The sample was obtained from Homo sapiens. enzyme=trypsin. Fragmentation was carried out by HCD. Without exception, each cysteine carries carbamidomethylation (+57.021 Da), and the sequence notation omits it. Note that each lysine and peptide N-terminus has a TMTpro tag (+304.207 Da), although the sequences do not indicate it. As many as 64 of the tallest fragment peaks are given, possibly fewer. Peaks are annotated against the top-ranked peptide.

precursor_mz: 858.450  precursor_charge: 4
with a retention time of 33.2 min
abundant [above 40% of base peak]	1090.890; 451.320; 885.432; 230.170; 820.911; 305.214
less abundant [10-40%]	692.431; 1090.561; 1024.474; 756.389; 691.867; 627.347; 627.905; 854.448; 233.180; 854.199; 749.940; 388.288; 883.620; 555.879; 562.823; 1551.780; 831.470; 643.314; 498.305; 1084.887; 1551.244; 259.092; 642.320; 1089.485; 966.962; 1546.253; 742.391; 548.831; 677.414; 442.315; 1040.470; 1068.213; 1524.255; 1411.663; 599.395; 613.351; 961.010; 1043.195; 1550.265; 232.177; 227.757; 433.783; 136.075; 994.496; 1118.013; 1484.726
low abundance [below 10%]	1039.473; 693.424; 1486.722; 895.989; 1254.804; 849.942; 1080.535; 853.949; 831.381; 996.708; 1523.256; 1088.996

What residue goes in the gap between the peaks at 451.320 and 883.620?
Gap 432.300: lysine (K) with a TMTpro tag, residue mass 432.302.

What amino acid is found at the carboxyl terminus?
Lysine, i.e. K.

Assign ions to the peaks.
- 451.320: y1 +K
- 883.620: y2 +K
- 442.315: y2(2+)
- 996.708: y3 +L
- 555.879: y4(2+) +N
- 599.395: y5(2+) +S
- 1254.804: y6 +G
- 627.905: y6(2+)
- 692.431: y7(2+) +E
- 749.940: y8(2+) +D
- 831.470: y9(2+) +Y
- 895.989: y10(2+) +E
- 433.783: b2(2+) +KE
- 498.305: b3(2+) +E
- 562.823: b4(2+) +E
- 627.347: b5(2+) +E
- 691.867: b6(2+) +E
- 756.389: b7(2+) +E
- 820.911: b8(2+) +E
- 885.432: b9(2+) +E
- 966.962: b10(2+) +Y
- 1024.474: b11(2+) +D
- 1088.996: b12(2+) +E
- 853.949: parent-18(4+)
- 854.199: parent-17(4+)
- 259.092: int EE
- 136.075: Y immonium
- 305.214: whole tag
- 854.448: parent-17(4+)+i

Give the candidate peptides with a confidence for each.
  KEEEEEEEEYDEGSNLKK, probability 99%